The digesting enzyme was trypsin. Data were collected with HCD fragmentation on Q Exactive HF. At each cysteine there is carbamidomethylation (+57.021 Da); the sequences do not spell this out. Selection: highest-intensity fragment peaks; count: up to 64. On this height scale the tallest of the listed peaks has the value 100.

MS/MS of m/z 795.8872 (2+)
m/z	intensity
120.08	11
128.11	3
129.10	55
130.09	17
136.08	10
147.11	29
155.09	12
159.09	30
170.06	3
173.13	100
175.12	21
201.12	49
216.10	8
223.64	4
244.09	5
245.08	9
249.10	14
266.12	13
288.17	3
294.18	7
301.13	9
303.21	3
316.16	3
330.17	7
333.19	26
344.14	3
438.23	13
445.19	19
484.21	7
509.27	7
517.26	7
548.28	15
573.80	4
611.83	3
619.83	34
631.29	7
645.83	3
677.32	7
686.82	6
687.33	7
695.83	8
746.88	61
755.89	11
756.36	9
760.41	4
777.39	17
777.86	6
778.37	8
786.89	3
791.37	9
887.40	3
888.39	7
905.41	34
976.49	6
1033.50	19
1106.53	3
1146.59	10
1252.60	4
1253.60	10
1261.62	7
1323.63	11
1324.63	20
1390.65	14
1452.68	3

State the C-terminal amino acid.
K (lysine).

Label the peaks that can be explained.
147.11 (y1 +K), 333.19 (y2 +W), 548.28 (y4 +SQ), 677.32 (y5 +E), 791.37 (y6 +N), 905.41 (y7 +N), 1033.50 (y8 +K), 517.26 (y8(2+)), 1146.59 (y9 +L), 573.80 (y9(2+)), 1261.62 (y10 +D), 1390.65 (y11 +E), 695.83 (y11(2+)), 201.12 (b2 +TV), 330.17 (b3 +E), 445.19 (b4 +D), 129.10 (y1-H2O), 130.09 (y1-NH3), 316.16 (y2-NH3), 887.40 (y7-H2O), 888.39 (y7-NH3), 686.82 (y11-H2O(2+)), 173.13 (a2), 786.89 (parent-H2O(2+)), 216.10 (SQ internal), 244.09 (NE internal), 245.08 (ED internal), 344.14 (VED internal), 159.09 (immonium W)

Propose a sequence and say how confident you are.
1) TVEDLKNNESQWK [99%]

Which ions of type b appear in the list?
b2, b3 and b4.

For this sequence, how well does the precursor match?
Since the calculated m/z is 795.8916, the error works out to -5.5 ppm.

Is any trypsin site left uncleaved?
Total missed: 1 (after K6).

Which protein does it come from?
Ubiquitin conjugation factor E4 B (Ube4b, Q9ES00), residues 660 to 672 (shared; other genes: 1).